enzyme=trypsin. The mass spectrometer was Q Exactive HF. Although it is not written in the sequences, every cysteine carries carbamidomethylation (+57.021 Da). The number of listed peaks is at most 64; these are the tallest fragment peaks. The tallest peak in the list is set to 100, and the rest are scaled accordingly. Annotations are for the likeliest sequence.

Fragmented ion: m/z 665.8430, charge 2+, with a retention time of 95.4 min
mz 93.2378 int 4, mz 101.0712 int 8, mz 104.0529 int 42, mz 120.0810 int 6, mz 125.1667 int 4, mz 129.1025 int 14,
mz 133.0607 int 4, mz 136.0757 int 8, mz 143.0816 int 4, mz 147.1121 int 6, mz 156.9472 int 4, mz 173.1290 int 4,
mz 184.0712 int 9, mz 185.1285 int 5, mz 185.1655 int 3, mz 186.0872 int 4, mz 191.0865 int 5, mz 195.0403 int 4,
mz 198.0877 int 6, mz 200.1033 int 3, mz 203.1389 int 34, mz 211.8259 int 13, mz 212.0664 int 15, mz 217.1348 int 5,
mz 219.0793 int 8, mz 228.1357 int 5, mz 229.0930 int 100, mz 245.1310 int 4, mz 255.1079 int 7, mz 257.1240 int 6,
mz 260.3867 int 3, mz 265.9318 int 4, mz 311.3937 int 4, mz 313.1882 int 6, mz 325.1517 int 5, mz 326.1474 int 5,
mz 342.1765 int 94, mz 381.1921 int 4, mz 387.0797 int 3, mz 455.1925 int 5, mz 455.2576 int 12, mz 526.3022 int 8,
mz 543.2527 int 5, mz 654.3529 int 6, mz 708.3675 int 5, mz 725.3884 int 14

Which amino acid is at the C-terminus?
It is alanine (A).

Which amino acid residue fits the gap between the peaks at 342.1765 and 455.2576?
That is a gap of 113.0811, so it matches leucine or isoleucine (L/I) (residue mass 113.0841).

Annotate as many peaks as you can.
203.1389 [y2 +LA] | 229.0930 [b2 +NN] | 342.1765 [b3 +I] | 455.2576 [b4 +L] | 526.3022 [b5 +A] | 654.3529 [b6 +Q] | 725.3884 [b7 +A] | 185.1285 [y2-H2O] | 212.0664 [b2-NH3] | 325.1517 [b3-NH3] | 708.3675 [b7-NH3] | 186.0872 [internal-GQ] | 191.0865 [internal-SM-CO] | 200.1033 [internal-AQ] | 217.1348 [internal-ML-CO] | 219.0793 [internal-SM] | 228.1357 [internal-NI] | 245.1310 [internal-ML] | 257.1240 [internal-QAG] | 313.1882 [internal-LAQ] | 101.0712 [immonium Q] | 104.0529 [immonium M]

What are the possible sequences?
NNILAQAGQSMLA
Confidence in the match: 99%
Lower-ranked matches: none close

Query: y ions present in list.
y2.

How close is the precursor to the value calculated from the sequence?
With a calculated m/z of 665.8428, the error comes to +0.3 ppm.